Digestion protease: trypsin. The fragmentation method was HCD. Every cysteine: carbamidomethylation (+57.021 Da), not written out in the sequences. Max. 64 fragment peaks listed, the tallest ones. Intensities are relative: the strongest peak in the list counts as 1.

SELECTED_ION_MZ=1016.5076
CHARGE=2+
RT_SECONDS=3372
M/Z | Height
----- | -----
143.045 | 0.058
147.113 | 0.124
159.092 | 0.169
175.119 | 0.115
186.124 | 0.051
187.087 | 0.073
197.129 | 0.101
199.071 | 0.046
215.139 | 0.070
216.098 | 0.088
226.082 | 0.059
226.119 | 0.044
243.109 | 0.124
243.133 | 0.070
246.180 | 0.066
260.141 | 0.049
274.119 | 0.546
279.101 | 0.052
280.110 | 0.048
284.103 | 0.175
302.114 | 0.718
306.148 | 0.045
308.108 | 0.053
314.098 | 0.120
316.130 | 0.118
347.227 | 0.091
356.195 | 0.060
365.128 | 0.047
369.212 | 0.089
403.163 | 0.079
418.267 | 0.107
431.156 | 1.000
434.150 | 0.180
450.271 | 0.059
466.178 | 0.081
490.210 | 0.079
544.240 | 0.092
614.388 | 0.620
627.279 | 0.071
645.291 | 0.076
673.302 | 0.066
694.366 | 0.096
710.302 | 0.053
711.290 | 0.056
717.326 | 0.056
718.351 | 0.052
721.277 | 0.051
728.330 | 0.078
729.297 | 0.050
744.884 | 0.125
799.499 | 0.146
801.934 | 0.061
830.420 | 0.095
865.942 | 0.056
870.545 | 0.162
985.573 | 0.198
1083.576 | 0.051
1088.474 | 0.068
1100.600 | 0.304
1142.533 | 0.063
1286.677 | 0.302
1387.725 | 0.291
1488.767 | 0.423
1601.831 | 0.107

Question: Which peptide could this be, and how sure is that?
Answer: DWEITTWDDAGKPVATVK [0.99]

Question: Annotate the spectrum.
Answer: {"431.16": "b3", "302.11": "b2", "614.39": "y6", "274.12": "a2", "1488.77": "y14", "1100.60": "y11", "1286.68": "y12", "1387.73": "y13", "985.57": "y10", "284.10": "b2-H2O", "159.09": "imm(W)", "870.55": "y9", "799.50": "y8", "744.88": "y14++", "147.11": "y1", "316.13": "WE internal", "1601.83": "y15", "418.27": "y4", "197.13": "PV internal", "694.37": "y13++", "544.24": "b4", "347.23": "y3", "369.21": "PVAT internal", "403.16": "a3", "728.33": "b6-H2O", "645.29": "b5", "627.28": "b5-H2O", "243.13": "EI internal", "215.14": "IT internal", "246.18": "y2", "865.94": "y16++", "186.12": "GK internal", "1083.58": "y11-NH3"}

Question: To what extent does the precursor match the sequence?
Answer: The error is +2.8 ppm, given a calculated m/z of 1016.5047.

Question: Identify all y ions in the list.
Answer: y1, y2, y3, y4, y6, y8, y9, y10, y11, y12, y13, y14, y15 and y16.

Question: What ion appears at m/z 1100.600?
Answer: The m/z 1100.600 peak is y11, meaning the last 11 residues (DDAGKPVATVK), charge 1+.

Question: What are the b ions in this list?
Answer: b2, b3, b4 and b5.